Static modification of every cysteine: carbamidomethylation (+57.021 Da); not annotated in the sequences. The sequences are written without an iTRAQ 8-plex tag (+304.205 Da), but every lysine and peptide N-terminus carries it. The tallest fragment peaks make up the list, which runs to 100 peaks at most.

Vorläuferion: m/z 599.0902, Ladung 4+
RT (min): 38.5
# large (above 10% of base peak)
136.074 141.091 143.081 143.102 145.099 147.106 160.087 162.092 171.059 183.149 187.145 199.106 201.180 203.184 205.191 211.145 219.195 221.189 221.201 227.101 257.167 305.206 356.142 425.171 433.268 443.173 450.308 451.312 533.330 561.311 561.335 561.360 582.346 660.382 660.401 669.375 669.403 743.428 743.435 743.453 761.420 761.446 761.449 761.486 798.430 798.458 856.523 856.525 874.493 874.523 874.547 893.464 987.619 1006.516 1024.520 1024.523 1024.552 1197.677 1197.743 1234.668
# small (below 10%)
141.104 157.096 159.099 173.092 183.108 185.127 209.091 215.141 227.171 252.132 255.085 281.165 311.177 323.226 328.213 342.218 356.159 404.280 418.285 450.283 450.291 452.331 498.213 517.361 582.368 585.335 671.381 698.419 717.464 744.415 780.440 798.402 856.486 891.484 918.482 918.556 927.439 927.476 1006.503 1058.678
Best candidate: QQVTILATPLPEESMK
Confidence: 0.99
Molecular formula: C92[13C]14H181N25[15N]2O32S; Calculated monoisotopic mass: 2392.3497 Da; Bonds covered: 13 of 15; From protein: Syntaxin-4 (Stx4, P70452); Species: Mus musculus; Observed mass: 2392.332 Da; Residues the ladder does not order: A7-T8, P9-L10
Peak labels:
- b1, 433.268
- y1, 451.312
- a2, 533.330
- b2, 561.335
- y2, 582.368
- b3, 660.401
- y3, 669.403
- b4-18, 743.435
- b4-17, 744.415
- b4, 761.446
- y4, 798.430
- prec^3, 798.458
- b5-18, 856.523
- b5, 874.523
- y5, 927.476
- b6, 987.619
- y6-18, 1006.516
- y6, 1024.523
- y8, 1234.668

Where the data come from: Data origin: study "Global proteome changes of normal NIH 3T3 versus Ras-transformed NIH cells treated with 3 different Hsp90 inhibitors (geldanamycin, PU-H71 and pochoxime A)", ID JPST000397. The specimen is from Mus musculus. Conditions of this sample: material: cultured fibroblast cells; time: 24 h treatment; medium: DMEM with 10% fetal bovine serum; mixed in run: normal NIH-3T3 and Ras-transformed NIH-3T3 cells treated with vehicle (DMSO), geldanamycin, PU-H71 or pochoxime A. The protease here was trypsin. The peptides were measured on TripleTOF 5600.